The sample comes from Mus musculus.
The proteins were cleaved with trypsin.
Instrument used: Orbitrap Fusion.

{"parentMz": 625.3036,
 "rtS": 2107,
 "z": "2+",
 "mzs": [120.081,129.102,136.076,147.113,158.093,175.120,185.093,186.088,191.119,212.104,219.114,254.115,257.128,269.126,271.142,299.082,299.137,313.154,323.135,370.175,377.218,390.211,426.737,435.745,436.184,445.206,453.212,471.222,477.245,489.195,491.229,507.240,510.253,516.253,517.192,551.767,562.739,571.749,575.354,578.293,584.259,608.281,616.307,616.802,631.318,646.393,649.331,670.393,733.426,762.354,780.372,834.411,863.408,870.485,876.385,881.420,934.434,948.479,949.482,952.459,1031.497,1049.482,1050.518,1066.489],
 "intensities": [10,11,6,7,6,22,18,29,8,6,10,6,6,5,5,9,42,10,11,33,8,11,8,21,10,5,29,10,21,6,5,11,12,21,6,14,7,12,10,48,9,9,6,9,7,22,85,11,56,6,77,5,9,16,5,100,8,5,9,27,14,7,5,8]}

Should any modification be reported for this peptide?
Yes, as follows: carboxymethylation on C3.

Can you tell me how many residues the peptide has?
11 residues long.

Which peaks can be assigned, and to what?
175.120 -> y1, 575.354 -> y5, 646.393 -> y6, 733.426 -> y7, 870.485 -> y8, 435.745 -> y8++, 1031.497 -> y9, 516.253 -> y9++, 551.767 -> y10++, 219.114 -> b2, 517.192 -> b4, 158.093 -> y1-NH3, 426.737 -> y8-H2O++, 191.119 -> a2, 489.195 -> a4, 616.307 -> prec-H2O++, 120.081 -> imm F

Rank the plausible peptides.
FAC[Carboxymethyl]HSASLTVR
Assignment confidence: 0.99
Competing matches: none

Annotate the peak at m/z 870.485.
m/z 870.485 is labelled y8, which refers to the last 8 residues (HSASLTVR), charge 1+.